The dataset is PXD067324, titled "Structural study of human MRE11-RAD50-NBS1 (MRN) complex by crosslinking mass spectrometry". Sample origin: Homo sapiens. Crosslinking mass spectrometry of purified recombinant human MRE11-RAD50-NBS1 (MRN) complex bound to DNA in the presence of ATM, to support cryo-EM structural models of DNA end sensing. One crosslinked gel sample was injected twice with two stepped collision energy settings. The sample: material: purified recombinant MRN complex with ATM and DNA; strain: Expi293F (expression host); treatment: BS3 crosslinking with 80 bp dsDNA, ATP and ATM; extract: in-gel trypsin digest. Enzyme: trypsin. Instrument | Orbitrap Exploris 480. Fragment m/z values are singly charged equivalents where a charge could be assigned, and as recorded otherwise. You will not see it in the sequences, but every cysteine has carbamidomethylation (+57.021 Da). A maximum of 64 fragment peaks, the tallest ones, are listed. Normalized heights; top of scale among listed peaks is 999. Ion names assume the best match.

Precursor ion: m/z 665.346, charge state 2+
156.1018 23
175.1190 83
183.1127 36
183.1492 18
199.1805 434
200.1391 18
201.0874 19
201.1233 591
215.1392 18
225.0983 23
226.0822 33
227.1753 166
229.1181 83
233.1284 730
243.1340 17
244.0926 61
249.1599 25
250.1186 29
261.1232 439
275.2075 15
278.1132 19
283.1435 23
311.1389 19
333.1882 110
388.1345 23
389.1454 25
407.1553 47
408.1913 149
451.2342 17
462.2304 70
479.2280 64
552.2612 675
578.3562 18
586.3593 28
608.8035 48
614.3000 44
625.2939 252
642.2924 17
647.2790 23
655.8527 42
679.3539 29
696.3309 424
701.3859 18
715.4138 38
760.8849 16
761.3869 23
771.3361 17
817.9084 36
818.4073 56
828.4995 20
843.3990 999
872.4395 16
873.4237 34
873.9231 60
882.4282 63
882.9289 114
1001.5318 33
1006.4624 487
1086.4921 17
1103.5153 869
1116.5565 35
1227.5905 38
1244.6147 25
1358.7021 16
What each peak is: 175.1190 -> y1 +R, 333.1882 -> y3 +GT, 462.2304 -> y4 +E, 625.2939 -> y5 +Y, 696.3309 -> y6 +A, 843.3990 -> y7 +F, 1006.4624 -> y8 +Y, 1103.5153 -> y9 +P, 552.2612 -> y9++, 608.8035 -> y10++ +L, 227.1753 -> b2 +IL, 1086.4921 -> y9-NH3, 199.1805 -> a2, 233.1284 -> int(PY-CO), 261.1232 -> int(PY), 283.1435 -> int(YF-CO), 311.1389 -> int(YF), 408.1913 -> int(PYF), 479.2280 -> int(PYFA), 642.2924 -> int(PYFAY), 771.3361 -> int(PYFAYE)
Possible peptides:
1) ILPYFAYEGTR (99%)
Theoretical neutral mass: 1328.6765 Da
Matched intensity: 76%
Backbone bonds with an ion: 9 of 10
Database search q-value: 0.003
Protein: Serine-protein kinase ATM (ATM, Q13315)
Position in protein: 1294-1304
Organism: Homo sapiens
Specificity: one end was not made by the enzyme
Residues the ladder does not order: G9-T10